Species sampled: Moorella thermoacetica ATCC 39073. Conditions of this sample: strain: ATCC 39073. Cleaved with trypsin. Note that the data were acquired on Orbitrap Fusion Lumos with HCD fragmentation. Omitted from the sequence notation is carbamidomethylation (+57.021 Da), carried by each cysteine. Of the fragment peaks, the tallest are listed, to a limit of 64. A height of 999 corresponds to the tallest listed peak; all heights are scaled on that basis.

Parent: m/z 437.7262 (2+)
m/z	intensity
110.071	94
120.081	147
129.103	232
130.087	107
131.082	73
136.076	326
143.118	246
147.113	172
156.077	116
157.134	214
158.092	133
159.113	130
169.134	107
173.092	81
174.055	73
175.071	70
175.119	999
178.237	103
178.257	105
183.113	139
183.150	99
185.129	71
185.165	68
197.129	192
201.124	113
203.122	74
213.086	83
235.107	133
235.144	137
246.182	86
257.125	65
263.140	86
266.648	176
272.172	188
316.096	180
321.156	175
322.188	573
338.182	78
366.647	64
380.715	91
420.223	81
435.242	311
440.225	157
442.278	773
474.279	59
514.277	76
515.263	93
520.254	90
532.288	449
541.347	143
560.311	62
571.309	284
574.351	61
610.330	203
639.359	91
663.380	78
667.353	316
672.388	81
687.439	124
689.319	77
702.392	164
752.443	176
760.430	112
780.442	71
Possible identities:
1) DSMVPIGR (confidence 0.98)
Monoisotopic mass: 873.4378 Da; Precursor mass error: +0.0 ppm; Intensity explained: 23%; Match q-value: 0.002; Peptide ends: one end was not made by the enzyme; Order not fixed by the main ion series: D1-S2, P5-G7
Annotated peaks:
m/z 175.12: y1
m/z 442.28: y4
m/z 541.35: y5
m/z 672.39: y6
m/z 158.09: y1-NH3
m/z 316.10: b3-H2O
m/z 175.07: a2